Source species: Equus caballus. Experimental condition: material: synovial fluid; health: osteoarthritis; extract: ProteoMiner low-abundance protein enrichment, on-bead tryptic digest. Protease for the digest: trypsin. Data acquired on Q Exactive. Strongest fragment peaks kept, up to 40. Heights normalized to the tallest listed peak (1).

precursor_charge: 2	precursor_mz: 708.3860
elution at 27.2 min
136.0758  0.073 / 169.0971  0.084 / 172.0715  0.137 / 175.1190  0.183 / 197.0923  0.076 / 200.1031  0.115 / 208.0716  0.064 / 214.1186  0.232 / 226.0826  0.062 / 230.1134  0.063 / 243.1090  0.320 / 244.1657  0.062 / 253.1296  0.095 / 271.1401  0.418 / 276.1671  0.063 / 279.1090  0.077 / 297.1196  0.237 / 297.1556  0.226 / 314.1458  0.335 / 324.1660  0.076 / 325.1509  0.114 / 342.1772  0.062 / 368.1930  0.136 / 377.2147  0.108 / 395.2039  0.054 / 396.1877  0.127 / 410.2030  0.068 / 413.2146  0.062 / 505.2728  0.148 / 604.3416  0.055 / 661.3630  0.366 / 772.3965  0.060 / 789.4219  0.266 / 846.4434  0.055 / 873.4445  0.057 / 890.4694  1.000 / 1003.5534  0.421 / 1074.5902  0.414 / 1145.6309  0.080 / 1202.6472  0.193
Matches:
1) VNGAAITQGVQTTR, 0.98
Modified residues: none
Monoisotopic mass: 1414.7528 Da
Intensity explained: 83%
Bond coverage: 12 of 13
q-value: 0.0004
From protein: Immmunoglobulin lambda light chain variable region (IGL, A0A0A1E487)
Neutral mass: 1414.757 Da
Residues whose order the peaks leave open: V1-N2
Peak annotations: 172.0715 internal NG; 175.1190 y1; 197.0923 b2-NH3; 200.1031 internal GAA; 214.1186 b2; 230.1134 internal TQ; 243.1090 internal NGA; 253.1296 b3-H2O; 271.1401 b3; 276.1671 y2; 314.1458 internal NGAA; 324.1660 b4-H2O; 325.1509 b4-NH3; 342.1772 b4; 377.2147 y3; 395.2039 b5-H2O; 396.1877 b5-NH3; 413.2146 b5; 505.2728 y4; 604.3416 y5; 661.3630 y6; 772.3965 y7-NH3; 789.4219 y7; 873.4445 y8-NH3; 890.4694 y8; 1003.5534 y9; 1074.5902 y10; 1145.6309 y11; 1202.6472 y12